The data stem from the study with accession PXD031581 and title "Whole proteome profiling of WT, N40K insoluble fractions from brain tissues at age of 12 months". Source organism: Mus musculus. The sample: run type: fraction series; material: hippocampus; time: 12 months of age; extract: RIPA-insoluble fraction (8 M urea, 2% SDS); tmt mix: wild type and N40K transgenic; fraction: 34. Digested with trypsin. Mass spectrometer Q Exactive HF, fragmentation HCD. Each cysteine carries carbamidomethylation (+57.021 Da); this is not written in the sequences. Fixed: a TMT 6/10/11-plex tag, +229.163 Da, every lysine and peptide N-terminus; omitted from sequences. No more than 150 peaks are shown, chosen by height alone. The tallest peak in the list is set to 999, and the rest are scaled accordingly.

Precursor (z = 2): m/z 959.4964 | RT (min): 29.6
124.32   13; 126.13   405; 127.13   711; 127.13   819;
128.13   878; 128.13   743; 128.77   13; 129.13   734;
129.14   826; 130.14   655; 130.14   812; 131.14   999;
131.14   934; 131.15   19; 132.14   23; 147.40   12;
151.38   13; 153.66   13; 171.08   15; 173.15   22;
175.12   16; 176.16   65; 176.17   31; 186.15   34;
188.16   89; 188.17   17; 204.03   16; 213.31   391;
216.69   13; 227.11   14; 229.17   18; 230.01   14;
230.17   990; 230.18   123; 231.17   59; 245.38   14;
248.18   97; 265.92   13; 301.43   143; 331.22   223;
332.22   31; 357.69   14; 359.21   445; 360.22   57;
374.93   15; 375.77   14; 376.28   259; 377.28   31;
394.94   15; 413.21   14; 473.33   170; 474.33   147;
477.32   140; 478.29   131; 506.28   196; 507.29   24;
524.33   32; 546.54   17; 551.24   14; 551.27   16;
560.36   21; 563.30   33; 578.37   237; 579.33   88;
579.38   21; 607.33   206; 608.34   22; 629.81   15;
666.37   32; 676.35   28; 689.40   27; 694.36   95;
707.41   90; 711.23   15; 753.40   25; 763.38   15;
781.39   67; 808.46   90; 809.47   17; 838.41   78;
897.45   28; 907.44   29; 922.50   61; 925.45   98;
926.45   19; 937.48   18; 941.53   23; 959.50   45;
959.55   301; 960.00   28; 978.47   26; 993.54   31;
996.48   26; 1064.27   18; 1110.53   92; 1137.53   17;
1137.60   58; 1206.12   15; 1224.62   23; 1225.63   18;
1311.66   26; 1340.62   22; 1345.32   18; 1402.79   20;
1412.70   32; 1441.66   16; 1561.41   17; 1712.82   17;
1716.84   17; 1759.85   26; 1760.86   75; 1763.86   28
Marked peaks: 376.28 (y1 +K) | 477.32 (y2 +T) | 578.37 (y3 +T) | 707.41 (y4 +E) | 808.46 (y5 +T) | 922.50 (y6 +N) | 993.54 (y7 +A) | 1137.60 (y9 +GS) | 1224.62 (y10 +S) | 1311.66 (y11 +S) | 1412.70 (y12 +T) | 359.21 (b1 +E) | 506.28 (b2 +F) | 607.33 (b3 +T) | 694.36 (b4 +S) | 781.39 (b5 +S) | 838.41 (b6 +G) | 925.45 (b7 +S) | 996.48 (b8 +A) | 1110.53 (b9 +N) | 1340.62 (b11 +TE) | 1441.66 (b12 +T) | 560.36 (y3-H2O) | 689.40 (y4-H2O) | 676.35 (b4-H2O) | 763.38 (b5-H2O) | 907.44 (b7-H2O) | 978.47 (b8-H2O) | 331.22 (a1) | 478.29 (a2) | 579.33 (a3) | 666.37 (a4) | 753.40 (a5) | 897.45 (a7) | 959.50 (prec^2) | 230.17 (cleaved tag) | 126.13 (reporter ion) | 127.13 (reporter ion) | 127.13 (reporter ion) | 128.13 (reporter ion) | 128.13 (reporter ion) | 129.13 (reporter ion) | 129.14 (reporter ion) | 130.14 (reporter ion) | 130.14 (reporter ion) | 131.14 (reporter ion) | 131.14 (reporter ion) | 131.15 (reporter ion) | 132.14 (reporter ion 13C) | 231.17 (cleaved tag 13C) | 332.22 (a1 13C) | 360.22 (b1 13C) | 377.28 (y1 13C) | 507.29 (b2 13C) | 579.38 (y3 13C) | 608.34 (b3 13C) | 809.47 (y5 13C) | 926.45 (b7 13C) | 960.00 (prec^2 13C) | 1225.63 (y10 13C)
Putative peptide: EFTSSGSANTETTK
Assignment confidence: firm
Theoretical neutral mass: 1916.9733 Da
Mass error: +2.6 ppm
Bond coverage: 13 of 13
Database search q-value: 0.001
Source protein: Non-selective voltage-gated ion channel VDAC1 (Vdac1, Q60932)
Measured neutral mass: 1916.978 Da
Peptide ends: one end was not made by the enzyme